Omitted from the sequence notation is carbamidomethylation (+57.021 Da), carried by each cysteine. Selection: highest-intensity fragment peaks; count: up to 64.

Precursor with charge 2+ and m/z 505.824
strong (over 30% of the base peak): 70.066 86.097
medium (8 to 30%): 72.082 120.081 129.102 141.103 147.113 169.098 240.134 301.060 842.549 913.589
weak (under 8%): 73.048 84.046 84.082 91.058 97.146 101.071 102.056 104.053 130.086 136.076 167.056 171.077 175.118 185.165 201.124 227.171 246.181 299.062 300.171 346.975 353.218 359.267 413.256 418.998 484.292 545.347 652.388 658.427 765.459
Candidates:
- PAAILWLVK [99%]
Mods: none; Elemental formula: C51H83N11O10; Theoretical neutral mass: 1009.6324 Da; Share of listed intensity explained: 80%; Bond coverage: 8 of 8; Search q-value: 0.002; From protein: DUF1013 domain-containing protein (Pden_2258, A1B4A6); Species: Paracoccus denitrificans; Precursor neutral mass: 1009.633 Da; Residues the ladder does not order: none
Peak assignments: y1 +K at 147.113, y2 +V at 246.181, y3 +L at 359.267, y4 +W at 545.347, y5 +L at 658.427, y7 +AI at 842.549, y8 +A at 913.589, b2 +PA at 169.098, b3 +A at 240.134, b4 +I at 353.218, b6 +LW at 652.388, b7 +L at 765.459, y1-H2O at 129.102, y1-NH3 at 130.086, a2 at 141.103, int(LW) at 300.171, int(ILW) at 413.256, int(AILW) at 484.292, imm P at 70.066, imm V at 72.082, imm K-NH3 at 84.082, imm L/I at 86.097

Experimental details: The origin of the sample is Paracoccus denitrificans PD1222. Conditions of this sample: strain: PD1222; material: cells; time: mid-exponential phase; extract: SDS lysate, tryptic peptides (SP3). Protease used: trypsin. Data acquired on Q Exactive.